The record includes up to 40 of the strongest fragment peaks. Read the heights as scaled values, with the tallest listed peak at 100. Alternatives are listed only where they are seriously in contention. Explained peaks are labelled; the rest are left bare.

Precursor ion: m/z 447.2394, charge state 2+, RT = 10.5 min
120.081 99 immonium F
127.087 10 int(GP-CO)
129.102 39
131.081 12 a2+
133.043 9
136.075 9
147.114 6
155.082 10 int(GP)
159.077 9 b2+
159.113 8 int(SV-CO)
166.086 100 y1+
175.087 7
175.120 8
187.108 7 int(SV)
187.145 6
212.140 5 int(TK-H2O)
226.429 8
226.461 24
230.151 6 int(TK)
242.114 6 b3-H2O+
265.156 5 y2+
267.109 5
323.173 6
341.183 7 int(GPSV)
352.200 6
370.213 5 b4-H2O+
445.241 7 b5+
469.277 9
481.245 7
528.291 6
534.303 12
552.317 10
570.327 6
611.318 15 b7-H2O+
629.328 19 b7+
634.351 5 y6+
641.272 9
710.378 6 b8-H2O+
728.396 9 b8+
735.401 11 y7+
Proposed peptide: ASTKGPSVF
Match confidence: 99%
Close rivals: n/a
Modified residues: none
Explained intensity: 65%
Backbone bonds with an ion: 5 of 8
Specificity: one end was not made by the enzyme
Order not shown by the fragments: A1-S2, K4-G5, P6-S7

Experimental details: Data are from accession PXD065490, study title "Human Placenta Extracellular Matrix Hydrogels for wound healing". The sample originates from Homo sapiens. Sample details: material: decellularized placental extracellular matrix. The proteins had been digested by trypsin. Run on Orbitrap Exploris 480.